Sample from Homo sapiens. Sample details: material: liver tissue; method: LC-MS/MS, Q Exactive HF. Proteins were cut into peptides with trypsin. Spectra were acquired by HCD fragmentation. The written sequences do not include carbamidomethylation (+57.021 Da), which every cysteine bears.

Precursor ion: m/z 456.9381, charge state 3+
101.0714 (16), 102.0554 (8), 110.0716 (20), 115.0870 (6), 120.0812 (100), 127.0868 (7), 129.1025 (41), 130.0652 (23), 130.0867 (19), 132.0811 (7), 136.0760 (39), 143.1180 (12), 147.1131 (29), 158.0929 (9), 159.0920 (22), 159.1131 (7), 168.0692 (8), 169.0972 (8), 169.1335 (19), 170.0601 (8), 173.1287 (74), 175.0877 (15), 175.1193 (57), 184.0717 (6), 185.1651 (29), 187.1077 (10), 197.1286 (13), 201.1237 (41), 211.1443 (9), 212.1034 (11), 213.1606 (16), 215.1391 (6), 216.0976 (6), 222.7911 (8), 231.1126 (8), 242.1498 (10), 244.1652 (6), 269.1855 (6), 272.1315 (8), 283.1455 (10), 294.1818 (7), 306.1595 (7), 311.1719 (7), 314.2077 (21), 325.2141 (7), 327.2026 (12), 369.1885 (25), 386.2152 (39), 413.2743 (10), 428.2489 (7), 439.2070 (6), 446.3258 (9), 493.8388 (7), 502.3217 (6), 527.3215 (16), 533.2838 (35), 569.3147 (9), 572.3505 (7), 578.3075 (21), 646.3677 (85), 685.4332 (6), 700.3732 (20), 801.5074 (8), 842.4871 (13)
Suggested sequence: SLLVNPVLFPNR
Probability: 0.99
Error: -0.0 ppm | Bond coverage: 8 of 11 | Source protein: Transmembrane protein 70, mitochondrial (TMEM70, Q9BUB7) | Position in protein: 218-229 | Organism: Homo sapiens
Marked peaks: 120.0812 imm. F, 158.0929 y1-NH3, 169.1335 int(PV-CO), 173.1287 a2, 175.1193 y1, 185.1651 int(LV-CO), 197.1286 int(PV), 201.1237 b2, 212.1034 int(NP), 213.1606 int(LV), 311.1719 int(VNP), 314.2077 b3, 327.2026 int(LVN), 369.1885 y3-NH3, 386.2152 y3, 413.2743 b4, 527.3215 b5, 533.2838 y4, 646.3677 y5, 842.4871 y7